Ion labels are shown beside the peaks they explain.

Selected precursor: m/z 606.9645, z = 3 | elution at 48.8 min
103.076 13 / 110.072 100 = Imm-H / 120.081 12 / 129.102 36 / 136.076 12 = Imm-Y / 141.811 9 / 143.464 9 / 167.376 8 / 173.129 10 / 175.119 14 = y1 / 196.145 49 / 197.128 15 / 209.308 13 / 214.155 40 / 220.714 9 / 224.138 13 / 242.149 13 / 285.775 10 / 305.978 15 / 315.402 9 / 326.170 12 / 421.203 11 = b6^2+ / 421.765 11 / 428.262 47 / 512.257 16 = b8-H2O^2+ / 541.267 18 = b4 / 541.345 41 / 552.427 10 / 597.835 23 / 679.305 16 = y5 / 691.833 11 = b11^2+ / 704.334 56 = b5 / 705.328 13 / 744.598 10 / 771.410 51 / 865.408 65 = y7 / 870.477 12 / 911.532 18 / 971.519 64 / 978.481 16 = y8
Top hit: (ac)-NRLDYHISVQNMMR, 65% or another sequence or form, 35%
Measured neutral mass: 1817.872 Da

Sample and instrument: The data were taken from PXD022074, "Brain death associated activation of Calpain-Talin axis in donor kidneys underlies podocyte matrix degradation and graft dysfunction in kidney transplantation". The specimen is from Homo sapiens. The sample: run type: fraction series; material: kidney cortex biopsy, pooled; fraction: gel slice 20. For digestion, trypsin was used. Instrument used: Q Exactive HF.